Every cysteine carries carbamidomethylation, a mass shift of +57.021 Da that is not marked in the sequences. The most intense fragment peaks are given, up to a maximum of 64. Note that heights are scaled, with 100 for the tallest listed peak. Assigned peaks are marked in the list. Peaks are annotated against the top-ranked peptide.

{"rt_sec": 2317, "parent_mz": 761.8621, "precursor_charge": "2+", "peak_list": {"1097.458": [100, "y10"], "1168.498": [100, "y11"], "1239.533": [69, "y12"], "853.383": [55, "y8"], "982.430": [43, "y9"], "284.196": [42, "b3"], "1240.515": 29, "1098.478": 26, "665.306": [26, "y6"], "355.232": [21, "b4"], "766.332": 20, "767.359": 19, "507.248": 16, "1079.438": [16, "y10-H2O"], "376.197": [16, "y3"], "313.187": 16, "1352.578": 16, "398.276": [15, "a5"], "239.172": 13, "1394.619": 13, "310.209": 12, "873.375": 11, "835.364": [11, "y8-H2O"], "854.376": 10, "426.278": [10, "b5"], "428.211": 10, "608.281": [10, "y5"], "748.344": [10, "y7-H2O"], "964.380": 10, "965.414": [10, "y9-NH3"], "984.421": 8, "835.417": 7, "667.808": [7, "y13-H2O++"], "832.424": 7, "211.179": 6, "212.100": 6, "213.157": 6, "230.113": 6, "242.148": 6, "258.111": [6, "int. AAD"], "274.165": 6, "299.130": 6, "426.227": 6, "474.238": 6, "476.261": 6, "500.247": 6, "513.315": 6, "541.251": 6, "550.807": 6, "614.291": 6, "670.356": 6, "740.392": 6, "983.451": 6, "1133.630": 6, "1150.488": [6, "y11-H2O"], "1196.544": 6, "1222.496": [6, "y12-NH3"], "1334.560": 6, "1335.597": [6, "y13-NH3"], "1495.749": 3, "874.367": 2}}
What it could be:
- GILAADESTGTMSNR - 0.99
Mods: none | Formula: C60H103N19O25S | Error: +0.2 ppm | Share of listed intensity explained: 61% | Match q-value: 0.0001 | Observed mass: 1521.710 Da | Residues the ladder does not order: G1-L3, S8-T9, T11-M12, S13-R15

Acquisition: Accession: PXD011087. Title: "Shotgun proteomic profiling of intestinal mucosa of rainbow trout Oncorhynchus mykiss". The sample material stems from Oncorhynchus mykiss. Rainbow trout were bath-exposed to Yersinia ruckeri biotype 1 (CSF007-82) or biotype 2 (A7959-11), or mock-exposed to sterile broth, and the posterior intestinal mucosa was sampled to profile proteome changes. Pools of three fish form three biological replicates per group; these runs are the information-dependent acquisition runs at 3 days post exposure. Recorded for this sample: material: posterior intestinal mucosa; treatment: mock exposure (sterile tryptic soya broth); time: 3 days post exposure; extract: FASP tryptic digest. Cleavage enzyme: trypsin. Measurements were performed with TripleTOF 5600 as the instrument.